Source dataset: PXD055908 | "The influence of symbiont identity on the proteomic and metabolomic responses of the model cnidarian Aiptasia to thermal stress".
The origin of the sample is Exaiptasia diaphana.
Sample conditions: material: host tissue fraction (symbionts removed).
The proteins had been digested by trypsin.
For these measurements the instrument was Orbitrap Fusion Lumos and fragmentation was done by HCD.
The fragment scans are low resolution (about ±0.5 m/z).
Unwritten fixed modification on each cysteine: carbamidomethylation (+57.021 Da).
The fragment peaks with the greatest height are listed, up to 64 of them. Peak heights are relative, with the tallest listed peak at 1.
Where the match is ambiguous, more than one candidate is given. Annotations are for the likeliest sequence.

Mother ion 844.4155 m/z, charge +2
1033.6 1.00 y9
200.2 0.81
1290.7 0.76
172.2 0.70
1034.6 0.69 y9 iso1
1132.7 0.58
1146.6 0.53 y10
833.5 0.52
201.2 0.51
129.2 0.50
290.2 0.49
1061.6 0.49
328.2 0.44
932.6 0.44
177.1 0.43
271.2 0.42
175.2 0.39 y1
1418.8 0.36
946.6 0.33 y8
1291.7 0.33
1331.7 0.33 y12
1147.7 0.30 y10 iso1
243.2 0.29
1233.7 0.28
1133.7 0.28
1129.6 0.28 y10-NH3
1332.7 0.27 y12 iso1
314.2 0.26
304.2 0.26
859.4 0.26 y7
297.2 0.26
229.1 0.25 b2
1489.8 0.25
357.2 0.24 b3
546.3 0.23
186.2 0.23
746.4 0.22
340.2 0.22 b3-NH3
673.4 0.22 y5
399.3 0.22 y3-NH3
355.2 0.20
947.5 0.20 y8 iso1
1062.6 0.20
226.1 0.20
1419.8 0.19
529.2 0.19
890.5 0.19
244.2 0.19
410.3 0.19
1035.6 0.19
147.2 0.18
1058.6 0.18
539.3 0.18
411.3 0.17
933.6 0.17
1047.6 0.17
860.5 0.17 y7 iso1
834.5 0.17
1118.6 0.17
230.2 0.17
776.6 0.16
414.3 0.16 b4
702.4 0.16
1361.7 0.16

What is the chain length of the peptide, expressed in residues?
15 residues in total.

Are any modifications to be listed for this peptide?
No reportable modification.

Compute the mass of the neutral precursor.
1686.816 Da, found by subtracting 1.00728 from the m/z and multiplying the difference by 2.

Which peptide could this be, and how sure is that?
DLQGQISSGEQELQR
Posterior probability: 99%

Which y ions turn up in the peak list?
y1, y5, y7, y8, y9, y10 and y12.

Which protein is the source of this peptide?
Uncharacterized protein (A0A913YCJ2), residues 88 to 102.

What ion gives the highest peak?
The ion at m/z 1033.6 is y9, corresponding to the last 9 residues (SSGEQELQR), charge 1+.